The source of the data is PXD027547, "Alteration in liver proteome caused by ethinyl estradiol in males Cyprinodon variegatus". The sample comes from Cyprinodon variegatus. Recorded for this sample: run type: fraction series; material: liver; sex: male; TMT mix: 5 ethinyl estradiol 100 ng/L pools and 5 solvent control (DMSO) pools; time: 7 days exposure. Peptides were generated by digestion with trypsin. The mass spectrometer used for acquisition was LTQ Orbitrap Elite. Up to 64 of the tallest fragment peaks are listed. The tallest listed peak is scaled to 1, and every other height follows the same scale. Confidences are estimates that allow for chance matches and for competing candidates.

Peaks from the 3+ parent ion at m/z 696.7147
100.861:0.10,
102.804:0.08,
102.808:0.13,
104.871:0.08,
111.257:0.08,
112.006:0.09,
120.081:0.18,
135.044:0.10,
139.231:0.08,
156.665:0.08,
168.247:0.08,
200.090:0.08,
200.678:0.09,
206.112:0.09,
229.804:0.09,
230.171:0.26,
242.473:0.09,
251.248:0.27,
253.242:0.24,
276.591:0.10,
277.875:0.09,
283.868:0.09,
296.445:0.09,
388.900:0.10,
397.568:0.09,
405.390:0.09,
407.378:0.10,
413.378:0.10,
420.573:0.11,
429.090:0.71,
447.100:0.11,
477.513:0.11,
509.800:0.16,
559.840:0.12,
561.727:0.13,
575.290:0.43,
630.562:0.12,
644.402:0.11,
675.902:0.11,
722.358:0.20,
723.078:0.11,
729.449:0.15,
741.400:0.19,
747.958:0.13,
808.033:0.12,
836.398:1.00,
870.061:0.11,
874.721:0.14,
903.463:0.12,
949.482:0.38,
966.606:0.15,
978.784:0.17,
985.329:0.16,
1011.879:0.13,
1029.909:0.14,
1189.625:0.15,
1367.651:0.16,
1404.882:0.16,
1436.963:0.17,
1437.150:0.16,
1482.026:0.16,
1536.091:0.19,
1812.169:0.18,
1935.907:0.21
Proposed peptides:
1) (tmt)-ETDFNILLATDSYK(tmt) [highly likely, 90%]
Chemical formula: C89[13C]8H152N18[15N]2O30; Calculated monoisotopic mass: 2087.1192 Da; Bond coverage: 5 of 13; Protein's organism: Cyprinodon variegatus; Precursor neutral mass: 2087.122 Da
Explained peaks:
100.861:0.10 ?,
102.804:0.08 ?,
102.808:0.13 ?,
104.871:0.08 ?,
111.257:0.08 ?,
112.006:0.09 ?,
120.081:0.18 imm. F,
135.044:0.10 ?,
139.231:0.08 ?,
156.665:0.08 ?,
168.247:0.08 ?,
200.090:0.08 ?,
200.678:0.09 ?,
206.112:0.09 ?,
229.804:0.09 ?,
230.171:0.26 intact tag,
242.473:0.09 ?,
251.248:0.27 ?,
253.242:0.24 ?,
276.591:0.10 ?,
277.875:0.09 ?,
283.868:0.09 ?,
296.445:0.09 ?,
388.900:0.10 ?,
397.568:0.09 ?,
405.390:0.09 ?,
407.378:0.10 ?,
413.378:0.10 ?,
420.573:0.11 ?,
429.090:0.71 ?,
447.100:0.11 ?,
477.513:0.11 ?,
509.800:0.16 ?,
559.840:0.12 ?,
561.727:0.13 ?,
575.290:0.43 b3,
630.562:0.12 ?,
644.402:0.11 ?,
675.902:0.11 ?,
722.358:0.20 b4,
723.078:0.11 ?,
729.449:0.15 ?,
741.400:0.19 y4,
747.958:0.13 ?,
808.033:0.12 ?,
836.398:1.00 b5,
870.061:0.11 ?,
874.721:0.14 ?,
903.463:0.12 ?,
949.482:0.38 b6,
966.606:0.15 ?,
978.784:0.17 ?,
985.329:0.16 ?,
1011.879:0.13 ?,
1029.909:0.14 ?,
1189.625:0.15 ?,
1367.651:0.16 ?,
1404.882:0.16 ?,
1436.963:0.17 ?,
1437.150:0.16 ?,
1482.026:0.16 ?,
1536.091:0.19 ?,
1812.169:0.18 ?,
1935.907:0.21 ?